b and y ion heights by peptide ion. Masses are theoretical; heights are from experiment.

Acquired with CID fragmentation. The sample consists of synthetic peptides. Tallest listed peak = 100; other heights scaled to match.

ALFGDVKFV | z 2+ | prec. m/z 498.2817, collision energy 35
m/z 811.435 intensiteit 100 <y7+>
m/z 406.221 intensiteit 90 <y7++>
m/z 664.366 intensiteit 45 <y6+>
m/z 878.477 intensiteit 34 <b8+>
m/z 731.409 intensiteit 32 <b7+>
m/z 265.155 intensiteit 29 <y2+>
m/z 185.128 intensiteit 25 <b2+>
m/z 603.314 intensiteit 19 <b6+>
m/z 332.197 intensiteit 13 <b3+>
m/z 393.250 intensiteit 11 <y3+>
m/z 439.742 intensiteit 10 <b8++>
m/z 607.345 intensiteit 10 <y5+>
m/z 462.763 intensiteit 5 <y8++>
m/z 389.218 intensiteit 4 <b4+>
m/z 504.245 intensiteit 3 <b5+>

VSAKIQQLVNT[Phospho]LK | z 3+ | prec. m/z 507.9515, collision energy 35
m/z 668.373 intensiteit 100 <y11++>
m/z 711.889 intensiteit 89 <y12++>
m/z 499.324 intensiteit 47 <b5+>
m/z 654.322 intensiteit 45 <y5+>
m/z 378.224 intensiteit 22 <b7++>
m/z 555.254 intensiteit 21 <y4+>
m/z 434.766 intensiteit 19 <b8++>
m/z 187.108 intensiteit 17 <b2+>
m/z 767.406 intensiteit 17 <y6+>
m/z 755.441 intensiteit 15 <b7+>
m/z 484.300 intensiteit 9 <b9++>
m/z 386.240 intensiteit 7 <b4+>
m/z 627.382 intensiteit 7 <b6+>
m/z 632.855 intensiteit 7 <y10++>
m/z 384.207 intensiteit 6 <y6++>
m/z 314.195 intensiteit 5 <b6++>
m/z 258.145 intensiteit 4 <b3+>
m/z 260.197 intensiteit 4 <y2+>
m/z 441.211 intensiteit 4 <y3+>
m/z 448.236 intensiteit 4 <y7++>
m/z 868.525 intensiteit 4 <b8+>
m/z 327.665 intensiteit 3 <y5++>
m/z 541.322 intensiteit 3 <b10++>
m/z 568.807 intensiteit 3 <y9++>
m/z 147.113 intensiteit 2 <y1+>
m/z 278.131 intensiteit 2 <y4++>
m/z 631.829 intensiteit 2 <b11++>
m/z 688.371 intensiteit 2 <b12++>
m/z 221.109 intensiteit 1 <y3++>

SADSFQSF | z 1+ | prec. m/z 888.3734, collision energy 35
m/z 723.294 intensiteit 100 <b7+>
m/z 636.262 intensiteit 91 <b6+>
m/z 508.204 intensiteit 27 <b5+>
m/z 381.177 intensiteit 25 <y3+>
m/z 730.304 intensiteit 14 <y6+>
m/z 528.245 intensiteit 11 <y4+>
m/z 361.135 intensiteit 8 <b4+>
m/z 615.277 intensiteit 8 <y5+>
m/z 274.103 intensiteit 2 <b3+>

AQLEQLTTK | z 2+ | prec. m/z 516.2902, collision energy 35
m/z 832.477 intensiteit 100 <y7+>
m/z 719.393 intensiteit 39 <y6+>
m/z 200.103 intensiteit 34 <b2+>
m/z 313.187 intensiteit 12 <b3+>
m/z 590.351 intensiteit 12 <y5+>
m/z 349.208 intensiteit 11 <y3+>
m/z 683.372 intensiteit 8 <b6+>
m/z 462.292 intensiteit 6 <y4+>
m/z 248.160 intensiteit 5 <y2+>
m/z 442.230 intensiteit 5 <b4+>
m/z 480.772 intensiteit 5 <y8++>
m/z 784.420 intensiteit 5 <b7+>
m/z 570.288 intensiteit 3 <b5+>
m/z 416.742 intensiteit 2 <y7++>
m/z 885.468 intensiteit 2 <b8+>

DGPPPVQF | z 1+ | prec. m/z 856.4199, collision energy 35
m/z 684.372 intensiteit 100 <y6+>
m/z 691.341 intensiteit 66 <b7+>
m/z 587.319 intensiteit 15 <y5+>
m/z 563.282 intensiteit 11 <b6+>
m/z 741.393 intensiteit 6 <y7+>
m/z 367.161 intensiteit 1 <b4+>
m/z 490.266 intensiteit 1 <y4+>

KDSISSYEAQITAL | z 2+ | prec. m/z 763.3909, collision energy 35
m/z 1222.595 intensiteit 100 <b11+>
m/z 697.844 intensiteit 92 <b13++>
m/z 662.325 intensiteit 74 <b12++>
m/z 745.409 intensiteit 56 <y7+>
m/z 1109.511 intensiteit 49 <b10+>
m/z 910.415 intensiteit 38 <b8+>
m/z 981.452 intensiteit 33 <b9+>
m/z 781.373 intensiteit 31 <b7+>
m/z 1323.643 intensiteit 23 <b12+>
m/z 304.187 intensiteit 21 <y3+>
m/z 616.366 intensiteit 21 <y6+>
m/z 545.329 intensiteit 18 <y5+>
m/z 611.801 intensiteit 18 <b11++>
m/z 1082.536 intensiteit 18 <y10+>
m/z 618.309 intensiteit 15 <b6+>
m/z 417.271 intensiteit 13 <y4+>
m/z 444.245 intensiteit 10 <b4+>
m/z 531.277 intensiteit 10 <b5+>
m/z 908.472 intensiteit 10 <y8+>
m/z 995.504 intensiteit 10 <y9+>
m/z 555.259 intensiteit 8 <b10++>
m/z 244.129 intensiteit 5 <b2+>
m/z 1195.620 intensiteit 5 <y11+>
m/z 1397.679 intensiteit 5 <y13+>
m/z 1282.652 intensiteit 3 <y12+>

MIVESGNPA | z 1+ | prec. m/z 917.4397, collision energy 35
m/z 731.339 intensiteit 100 <b7+>
m/z 574.247 intensiteit 15 <y6+>
m/z 673.315 intensiteit 10 <y7+>
m/z 828.392 intensiteit 9 <b8+>
m/z 617.296 intensiteit 6 <b6+>
m/z 445.204 intensiteit 5 <y5+>
m/z 473.243 intensiteit 5 <b4+>
m/z 560.275 intensiteit 5 <b5+>

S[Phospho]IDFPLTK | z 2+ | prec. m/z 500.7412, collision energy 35
m/z 720.393 intensiteit 100 <y6+>
m/z 458.297 intensiteit 85 <y4+>
m/z 147.113 intensiteit 59 <y1+>
m/z 605.366 intensiteit 44 <y5+>
m/z 281.090 intensiteit 18 <b2+>
m/z 543.185 intensiteit 18 <b4+>
m/z 248.160 intensiteit 15 <y2+>
m/z 417.242 intensiteit 14 <y7++>
m/z 396.117 intensiteit 13 <b3+>
m/z 854.370 intensiteit 8 <b7+>
m/z 361.245 intensiteit 5 <y3+>
m/z 640.238 intensiteit 5 <b5+>
m/z 753.322 intensiteit 4 <b6+>
m/z 229.652 intensiteit 3 <y4++>
m/z 360.700 intensiteit 2 <y6++>
m/z 303.186 intensiteit 1 <y5++>

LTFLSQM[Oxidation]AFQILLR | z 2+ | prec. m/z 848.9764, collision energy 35
m/z 1222.661 intensiteit 100 <y10+>
m/z 741.911 intensiteit 70 <y12++>
m/z 514.371 intensiteit 62 <y4+>
m/z 1296.666 intensiteit 57 <b11+>
m/z 789.498 intensiteit 56 <y6+>
m/z 1007.571 intensiteit 51 <y8+>
m/z 642.430 intensiteit 50 <y5+>
m/z 401.287 intensiteit 49 <y3+>
m/z 860.535 intensiteit 44 <y7+>
m/z 1135.629 intensiteit 40 <y9+>
m/z 1409.750 intensiteit 40 <b12+>
m/z 1522.834 intensiteit 29 <b13+>
m/z 288.203 intensiteit 26 <y2+>
m/z 1183.582 intensiteit 26 <b10+>
m/z 792.434 intensiteit 20 <y13++>
m/z 1335.745 intensiteit 20 <y11+>
m/z 1055.523 intensiteit 19 <b9+>
m/z 908.455 intensiteit 16 <b8+>
m/z 668.376 intensiteit 15 <y11++>
m/z 837.417 intensiteit 13 <b7+>
m/z 690.382 intensiteit 12 <b6+>
m/z 475.292 intensiteit 11 <b4+>
m/z 362.207 intensiteit 8 <b3+>
m/z 611.834 intensiteit 8 <y10++>
m/z 430.771 intensiteit 7 <y7++>
m/z 562.324 intensiteit 5 <b5+>
m/z 568.318 intensiteit 3 <y9++>
m/z 504.289 intensiteit 2 <y8++>
m/z 1482.814 intensiteit 2 <y12+>

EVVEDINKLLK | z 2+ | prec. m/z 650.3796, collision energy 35
m/z 536.324 intensiteit 100 <y9++>
m/z 972.572 intensiteit 81 <y8+>
m/z 843.530 intensiteit 64 <y7+>
m/z 615.419 intensiteit 62 <y5+>
m/z 373.281 intensiteit 57 <y3+>
m/z 1071.641 intensiteit 57 <y9+>
m/z 486.790 intensiteit 55 <y8++>
m/z 1153.646 intensiteit 54 <b10+>
m/z 728.503 intensiteit 36 <y6+>
m/z 585.858 intensiteit 33 <y10++>
m/z 927.478 intensiteit 27 <b8+>
m/z 229.118 intensiteit 25 <b2+>
m/z 1040.562 intensiteit 18 <b9+>
m/z 260.197 intensiteit 17 <y2+>
m/z 572.256 intensiteit 13 <b5+>
m/z 685.340 intensiteit 13 <b6+>
m/z 328.187 intensiteit 11 <b3+>
m/z 457.229 intensiteit 10 <b4+>
m/z 1170.709 intensiteit 8 <y10+>
m/z 520.785 intensiteit 7 <b9++>
m/z 501.376 intensiteit 4 <y4+>
m/z 577.327 intensiteit 4 <b10++>
m/z 308.213 intensiteit 2 <y5++>
m/z 422.269 intensiteit 2 <y7++>
m/z 799.383 intensiteit 2 <b7+>
m/z 364.755 intensiteit 1 <y6++>
m/z 464.243 intensiteit 1 <b8++>